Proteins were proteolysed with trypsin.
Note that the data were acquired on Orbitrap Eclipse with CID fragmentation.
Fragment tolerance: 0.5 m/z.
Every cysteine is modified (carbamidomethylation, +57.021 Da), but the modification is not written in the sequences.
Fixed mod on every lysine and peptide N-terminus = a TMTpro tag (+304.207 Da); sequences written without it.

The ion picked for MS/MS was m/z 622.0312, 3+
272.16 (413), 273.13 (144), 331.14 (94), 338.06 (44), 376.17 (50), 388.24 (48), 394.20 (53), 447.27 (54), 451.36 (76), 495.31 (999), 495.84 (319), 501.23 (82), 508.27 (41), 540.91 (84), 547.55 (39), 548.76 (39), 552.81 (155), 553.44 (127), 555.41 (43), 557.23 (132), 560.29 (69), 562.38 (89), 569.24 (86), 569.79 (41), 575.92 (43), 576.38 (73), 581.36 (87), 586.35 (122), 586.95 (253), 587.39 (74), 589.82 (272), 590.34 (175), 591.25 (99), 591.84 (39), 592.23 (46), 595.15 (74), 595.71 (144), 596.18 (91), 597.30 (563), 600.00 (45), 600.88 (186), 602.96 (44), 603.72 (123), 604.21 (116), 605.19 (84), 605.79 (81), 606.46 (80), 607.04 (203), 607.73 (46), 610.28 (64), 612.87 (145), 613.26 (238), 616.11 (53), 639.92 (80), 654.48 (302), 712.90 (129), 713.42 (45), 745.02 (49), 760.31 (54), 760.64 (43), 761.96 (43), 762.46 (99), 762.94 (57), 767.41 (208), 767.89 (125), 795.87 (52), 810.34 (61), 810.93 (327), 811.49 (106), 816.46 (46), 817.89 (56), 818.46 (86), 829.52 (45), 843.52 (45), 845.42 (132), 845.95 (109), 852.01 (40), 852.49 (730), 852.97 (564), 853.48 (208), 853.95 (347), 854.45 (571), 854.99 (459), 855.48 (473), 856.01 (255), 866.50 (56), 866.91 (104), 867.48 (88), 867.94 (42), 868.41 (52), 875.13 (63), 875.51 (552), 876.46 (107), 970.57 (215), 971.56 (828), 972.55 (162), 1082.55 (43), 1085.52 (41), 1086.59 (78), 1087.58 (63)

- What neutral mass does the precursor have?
  It is 1863.072 Da, since (m/z − 1.00728) × 3 gives that value.

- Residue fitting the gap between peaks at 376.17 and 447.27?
  A difference of 71.10 is observed; it matches alanine (A), residue mass 71.04.

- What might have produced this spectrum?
  1) AALAEDKPEGVR (confidence 99%)

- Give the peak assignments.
  331.14 -> y(3); 557.23 -> y(5); 495.31 -> y(6)++; 552.81 -> y(7)++; 745.02 -> y(11)++; 376.17 -> b(1); 447.27 -> b(2); 560.29 -> b(3); 760.31 -> b(5); 875.51 -> b(6); 654.48 -> b(7)++; 767.41 -> b(9)++; 845.42 -> b(11)++; 876.46 -> b(6) M+1

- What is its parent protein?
  Malonyl CoA-acyl carrier protein transacylase (KY5_2465, A0A291Q7L2), residues 167 to 178.

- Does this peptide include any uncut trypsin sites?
  Missed sites: 0.

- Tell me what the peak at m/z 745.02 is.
  m/z 745.02 is identified as y(11)++, representing the last 11 residues (ALAEDKPEGVR), charge 2+.